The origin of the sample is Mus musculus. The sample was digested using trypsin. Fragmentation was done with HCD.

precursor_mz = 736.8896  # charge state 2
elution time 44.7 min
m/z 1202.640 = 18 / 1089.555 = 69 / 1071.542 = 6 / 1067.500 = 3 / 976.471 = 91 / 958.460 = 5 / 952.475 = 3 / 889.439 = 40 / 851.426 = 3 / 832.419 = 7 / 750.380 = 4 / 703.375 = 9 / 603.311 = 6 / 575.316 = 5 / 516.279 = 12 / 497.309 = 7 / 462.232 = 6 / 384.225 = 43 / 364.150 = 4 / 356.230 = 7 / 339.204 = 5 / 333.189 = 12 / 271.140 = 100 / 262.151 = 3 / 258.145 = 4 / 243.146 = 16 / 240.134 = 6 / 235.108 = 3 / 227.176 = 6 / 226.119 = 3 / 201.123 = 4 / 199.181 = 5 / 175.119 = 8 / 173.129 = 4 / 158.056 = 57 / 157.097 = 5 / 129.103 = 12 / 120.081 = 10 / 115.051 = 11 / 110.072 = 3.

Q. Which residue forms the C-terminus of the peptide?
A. Arginine (R)

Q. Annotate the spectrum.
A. b1 at 158.056 | int. LS-CO at 173.129 | y1 at 175.119 | int. LL-CO at 199.181 | int. LS at 201.123 | int. LL at 227.176 | int. LSG-H2O at 240.134 | a2 at 243.146 | int. LSG at 258.145 | y2 at 262.151 | b2 at 271.140 | y3 at 333.189 | a3 at 356.230 | b3 at 384.225 | y4 at 462.232 | b4 at 497.309 | y5 at 575.316 | y6 at 703.375 | y7 at 832.419 | y8 at 889.439 | y9-H2O at 958.460 | y9 at 976.471 | y10-H2O at 1071.542 | y10 at 1089.555 | y11 at 1202.640

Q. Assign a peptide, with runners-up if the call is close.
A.
1. (+43.01)-NLLLSGEQLEASR - good

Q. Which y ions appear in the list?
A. y1, y2, y3, y4, y5, y6, y7, y8, y9, y10 and y11.

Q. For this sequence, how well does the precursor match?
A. m/z calculated: 736.8888. Resulting error: +1.1 ppm.

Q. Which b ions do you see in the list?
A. b1, b2, b3 and b4.